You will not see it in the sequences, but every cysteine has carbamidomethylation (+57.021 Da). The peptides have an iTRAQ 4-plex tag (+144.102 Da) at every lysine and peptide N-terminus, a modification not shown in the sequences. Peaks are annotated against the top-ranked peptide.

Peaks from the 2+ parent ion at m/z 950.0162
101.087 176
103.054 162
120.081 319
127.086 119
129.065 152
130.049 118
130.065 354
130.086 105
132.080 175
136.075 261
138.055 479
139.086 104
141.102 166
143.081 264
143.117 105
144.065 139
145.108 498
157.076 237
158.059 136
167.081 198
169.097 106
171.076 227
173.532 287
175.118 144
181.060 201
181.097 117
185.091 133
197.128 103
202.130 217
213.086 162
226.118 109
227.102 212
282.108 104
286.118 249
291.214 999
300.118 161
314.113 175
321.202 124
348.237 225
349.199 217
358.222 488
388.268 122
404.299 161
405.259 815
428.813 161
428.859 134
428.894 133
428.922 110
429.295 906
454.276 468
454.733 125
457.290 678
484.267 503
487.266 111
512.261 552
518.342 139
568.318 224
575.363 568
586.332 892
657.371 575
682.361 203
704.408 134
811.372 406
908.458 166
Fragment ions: 291.214: y1 +K; 348.237: y2 +G; 405.259: y3 +G; 518.342: y4 +L; 575.363: y5 +G; 704.408: y6 +E; 358.222: b2 +VN; 457.290: b3 +V; 586.332: b4 +E; 657.371: b5 +A; 568.318: b4-H2O; 429.295: a3; 145.108: whole tag
Match: VNVEAPDVNLEGLGGK
Estimated probability: 0.99
PTMs: only the fixed ones
Formula: C77[13C]6H139N21[15N]2O27
Calculated monoisotopic mass: 1898.0353 Da
Error: -9.2 ppm
Explained intensity: 41%
Measured neutral mass: 1898.018 Da
Residues the ladder does not order: V1-N2, P6-L10

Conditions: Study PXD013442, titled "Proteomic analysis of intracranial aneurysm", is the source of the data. Sample from Homo sapiens. Experimental condition: material: brain vessel tissue; groups in itraq mix: control and three intracranial aneurysm subgroups (pooled). The digestion used trypsin. The instrument was LTQ Orbitrap, and the fragmentation method was HCD.